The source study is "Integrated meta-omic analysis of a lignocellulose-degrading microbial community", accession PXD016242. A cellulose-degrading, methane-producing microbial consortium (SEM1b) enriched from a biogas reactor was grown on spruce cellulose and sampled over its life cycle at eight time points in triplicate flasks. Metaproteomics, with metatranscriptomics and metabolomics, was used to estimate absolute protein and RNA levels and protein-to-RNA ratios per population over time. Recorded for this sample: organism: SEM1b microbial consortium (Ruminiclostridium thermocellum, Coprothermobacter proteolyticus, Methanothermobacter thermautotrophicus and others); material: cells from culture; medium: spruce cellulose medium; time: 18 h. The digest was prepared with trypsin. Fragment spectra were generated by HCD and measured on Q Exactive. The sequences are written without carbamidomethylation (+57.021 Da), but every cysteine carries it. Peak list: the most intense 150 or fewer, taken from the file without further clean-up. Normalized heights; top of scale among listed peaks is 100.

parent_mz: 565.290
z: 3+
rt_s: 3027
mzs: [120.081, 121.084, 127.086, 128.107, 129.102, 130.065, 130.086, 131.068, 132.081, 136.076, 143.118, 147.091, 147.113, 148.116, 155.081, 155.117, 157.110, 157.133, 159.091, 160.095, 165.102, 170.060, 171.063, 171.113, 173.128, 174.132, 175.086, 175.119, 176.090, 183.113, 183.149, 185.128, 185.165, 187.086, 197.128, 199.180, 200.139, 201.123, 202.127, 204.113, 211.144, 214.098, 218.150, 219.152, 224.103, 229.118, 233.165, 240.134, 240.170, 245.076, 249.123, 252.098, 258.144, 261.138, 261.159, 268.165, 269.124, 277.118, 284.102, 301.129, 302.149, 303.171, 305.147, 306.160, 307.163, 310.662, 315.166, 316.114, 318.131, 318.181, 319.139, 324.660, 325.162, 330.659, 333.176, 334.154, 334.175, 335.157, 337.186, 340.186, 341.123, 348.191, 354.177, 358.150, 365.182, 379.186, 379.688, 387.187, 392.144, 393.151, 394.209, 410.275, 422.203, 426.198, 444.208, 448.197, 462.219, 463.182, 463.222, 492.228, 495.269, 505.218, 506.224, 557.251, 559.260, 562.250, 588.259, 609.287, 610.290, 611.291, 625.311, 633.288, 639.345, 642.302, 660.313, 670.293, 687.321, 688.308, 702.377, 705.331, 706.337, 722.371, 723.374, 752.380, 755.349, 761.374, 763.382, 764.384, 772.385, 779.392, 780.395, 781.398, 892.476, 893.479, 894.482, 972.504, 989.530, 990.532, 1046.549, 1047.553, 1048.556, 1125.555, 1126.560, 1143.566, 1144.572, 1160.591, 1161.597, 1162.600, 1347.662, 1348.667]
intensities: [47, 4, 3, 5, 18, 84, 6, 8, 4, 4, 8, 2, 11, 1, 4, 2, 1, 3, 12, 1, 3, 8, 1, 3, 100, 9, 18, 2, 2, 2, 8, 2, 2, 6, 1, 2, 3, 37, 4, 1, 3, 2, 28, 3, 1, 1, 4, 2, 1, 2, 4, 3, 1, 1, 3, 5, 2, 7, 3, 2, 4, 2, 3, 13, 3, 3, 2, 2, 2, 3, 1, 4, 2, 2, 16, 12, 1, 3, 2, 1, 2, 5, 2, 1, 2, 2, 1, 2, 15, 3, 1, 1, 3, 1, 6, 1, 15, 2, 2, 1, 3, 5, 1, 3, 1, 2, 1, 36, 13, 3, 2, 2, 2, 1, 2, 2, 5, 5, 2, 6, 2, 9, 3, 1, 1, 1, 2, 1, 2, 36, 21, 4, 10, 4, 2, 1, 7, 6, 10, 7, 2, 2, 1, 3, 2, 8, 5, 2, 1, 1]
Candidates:
#1 TVFWNGPLGLFEDAK [99%]
PTMs: none
Explained intensity: 73%
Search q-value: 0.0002
Precursor neutral mass: 1692.848 Da
Order not shown by the fragments: T1-V2
Ions assigned: a2 at 173.13, imm F at 120.08, b2 at 201.12, y5 at 609.29, y7 at 779.39, y2 at 218.15, y7 isotope at 780.40, y1-H2O at 129.10, y3 at 333.18, y4 at 462.22, int FED at 392.14, y5 isotope at 610.29, int FW-CO at 306.16, imm W at 159.09, int FW at 334.15, y1 at 147.11, y8 at 892.48, y10 at 1046.55, a2 isotope at 174.13, y6 at 722.37, int PL-CO at 183.15, int LG-CO at 143.12, y11 at 1160.59, y10 isotope at 1047.55, y9 at 989.53, int FE at 277.12, y1-NH3 at 130.09, y9 isotope at 990.53, b6 at 705.33, y4-H2O at 444.21, b3 at 348.19, y11 isotope at 1161.60, b6-H2O at 687.32, int GPL at 268.17, b6-NH3 at 688.31, int FWNG at 505.22, y7 2nd isotope at 781.40, y8 isotope at 893.48, imm F isotope at 121.08, int LF-CO at 233.17, int GP at 155.08, int FE-CO at 249.12, b2 isotope at 202.13, int PL at 211.14, y2-H2O at 200.14, int FW-CO isotope at 307.16, int GLF at 318.18, y5 2+ at 305.15, y6 isotope at 723.37, int LG at 171.11, int GP-CO at 127.09, int LF at 261.16, y2 isotope at 219.15, y5 2nd isotope at 611.29, y9 2+ at 495.27, int FW isotope at 335.16, y11-NH3 at 1143.57, int FED isotope at 393.15, int WN at 301.13, int NGP at 269.12, y4 isotope at 463.22, y11 2nd isotope at 1162.60, y10 2nd isotope at 1048.56, y11-NH3 isotope at 1144.57, int ED at 245.08, b6 isotope at 706.34, b2-H2O at 183.11, int FEDA at 463.18, int EDA at 316.11, y8 2nd isotope at 894.48, y3-H2O at 315.17, imm W isotope at 160.10, y1 isotope at 148.12, int FWNG isotope at 506.22, int WNG at 358.15, int FWN at 448.20, y7-H2O at 761.37